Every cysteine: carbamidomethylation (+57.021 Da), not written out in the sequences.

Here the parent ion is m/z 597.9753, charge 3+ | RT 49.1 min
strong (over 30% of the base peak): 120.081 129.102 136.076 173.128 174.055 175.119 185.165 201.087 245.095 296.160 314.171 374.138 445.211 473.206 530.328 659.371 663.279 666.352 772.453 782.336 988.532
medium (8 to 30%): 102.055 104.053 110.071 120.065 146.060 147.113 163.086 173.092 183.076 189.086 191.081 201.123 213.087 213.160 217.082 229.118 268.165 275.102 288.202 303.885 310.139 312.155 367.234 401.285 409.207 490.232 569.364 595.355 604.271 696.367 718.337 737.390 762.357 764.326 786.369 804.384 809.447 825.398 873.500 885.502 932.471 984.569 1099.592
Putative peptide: VTKEQW(+31.99)DTIEELIR (80%)
Precursor neutral mass: 1790.904 Da
Fragment annotation: 659.371 y(5), 988.532 y(8), 530.328 y(4), 772.453 y(6), 175.119 y(1), 173.128 a(2), 102.055 immonium E, 873.500 y(7), 804.384 b(6), 201.123 b(2), 288.202 y(2), 786.369 b(6)-H2O, 401.285 y(3), 604.271 KEQW(+31.99) internal

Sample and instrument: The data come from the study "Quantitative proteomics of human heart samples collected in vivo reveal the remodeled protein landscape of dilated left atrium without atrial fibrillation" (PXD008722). Source organism: Homo sapiens. The peptides come from proteins digested with trypsin. Spectra from Q Exactive, fragmentation method HCD.